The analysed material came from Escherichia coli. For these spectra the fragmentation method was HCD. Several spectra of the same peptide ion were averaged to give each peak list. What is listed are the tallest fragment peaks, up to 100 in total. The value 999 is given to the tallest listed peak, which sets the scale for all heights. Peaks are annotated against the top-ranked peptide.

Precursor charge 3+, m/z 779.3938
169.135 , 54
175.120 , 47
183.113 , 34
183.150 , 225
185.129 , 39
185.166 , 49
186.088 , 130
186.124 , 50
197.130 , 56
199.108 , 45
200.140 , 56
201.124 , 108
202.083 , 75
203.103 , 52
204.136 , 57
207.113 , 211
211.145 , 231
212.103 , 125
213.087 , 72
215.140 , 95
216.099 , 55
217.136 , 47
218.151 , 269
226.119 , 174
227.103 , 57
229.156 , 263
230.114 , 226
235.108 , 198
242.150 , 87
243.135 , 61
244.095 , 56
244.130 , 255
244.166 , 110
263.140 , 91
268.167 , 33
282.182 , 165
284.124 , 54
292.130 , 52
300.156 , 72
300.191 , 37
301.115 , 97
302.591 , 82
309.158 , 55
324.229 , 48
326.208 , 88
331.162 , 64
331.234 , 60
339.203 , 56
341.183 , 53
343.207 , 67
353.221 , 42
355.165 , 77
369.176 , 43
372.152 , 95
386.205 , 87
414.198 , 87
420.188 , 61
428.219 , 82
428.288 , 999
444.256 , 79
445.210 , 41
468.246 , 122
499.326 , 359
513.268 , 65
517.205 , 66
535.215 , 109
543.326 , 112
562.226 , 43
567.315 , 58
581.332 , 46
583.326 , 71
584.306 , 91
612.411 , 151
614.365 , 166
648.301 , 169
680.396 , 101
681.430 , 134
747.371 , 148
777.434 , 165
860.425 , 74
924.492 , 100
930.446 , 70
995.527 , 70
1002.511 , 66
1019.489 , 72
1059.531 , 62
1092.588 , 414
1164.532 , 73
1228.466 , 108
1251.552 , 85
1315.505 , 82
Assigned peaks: y1 (175.120); y3 (343.207); y4 (444.256); y5 (543.326); y6 (614.365); y7 (777.434); y8 (924.492); y9 (995.527); y10 (1092.588); b5 (414.198); b6 (513.268); b7 (584.306); b11 (1059.531); y19-H2O^2 (1002.511); a3 (230.114); a5 (386.205)
Suggested sequence: AEGGVVAVFDNNAPAFYAVTPAR [0.99]
Elemental formula: C106H158N28O32
Explained intensity: 19%
Cleavages seen: 13 of 22
Residues the ladder does not order: A1-V5, V8-N11, N12-A13, P21-A22